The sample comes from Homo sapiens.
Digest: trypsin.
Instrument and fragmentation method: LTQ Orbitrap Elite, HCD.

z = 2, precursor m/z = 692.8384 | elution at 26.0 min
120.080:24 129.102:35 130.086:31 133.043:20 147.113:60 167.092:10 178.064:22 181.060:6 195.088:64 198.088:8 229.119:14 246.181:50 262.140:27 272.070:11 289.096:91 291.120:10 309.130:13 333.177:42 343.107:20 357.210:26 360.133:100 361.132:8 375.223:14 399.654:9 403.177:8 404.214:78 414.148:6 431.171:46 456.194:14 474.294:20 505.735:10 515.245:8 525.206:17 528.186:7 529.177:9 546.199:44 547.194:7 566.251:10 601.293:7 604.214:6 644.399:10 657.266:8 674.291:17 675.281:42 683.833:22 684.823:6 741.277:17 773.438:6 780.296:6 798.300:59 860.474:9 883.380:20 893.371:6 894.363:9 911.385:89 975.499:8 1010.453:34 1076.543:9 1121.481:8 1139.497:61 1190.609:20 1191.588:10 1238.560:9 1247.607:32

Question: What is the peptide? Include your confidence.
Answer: HGNTDSEGIVEVK
Conf.: 99%
Runners-up: none

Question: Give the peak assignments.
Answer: 129.10 = y1-H2O, 130.09 = y1-NH3, 147.11 = y1, 167.09 = a2, 195.09 = b2, 229.12 = internal VE, 246.18 = y2, 291.12 = b3-H2O, 309.13 = b3, 357.21 = y3-H2O, 375.22 = y3, 399.65 = b8^2, 456.19 = b9^2, 474.29 = y4, 505.74 = b10^2, 525.21 = b5, 644.40 = y6, 683.83 = parent-H2O^2, 741.28 = b7, 773.44 = y7, 780.30 = b8-H2O, 798.30 = b8, 860.47 = y8, 893.37 = b9-H2O, 894.36 = b9-NH3, 911.39 = b9, 975.50 = y9, 1010.45 = b10, 1076.54 = y10, 1121.48 = b11-H2O, 1139.50 = b11, 1238.56 = b12, 1247.61 = y12

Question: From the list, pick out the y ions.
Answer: y1, y2, y3, y4, y6, y7, y8, y9, y10 and y12.

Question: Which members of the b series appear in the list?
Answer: b2, b3, b5, b7, b8, b9, b10, b11 and b12.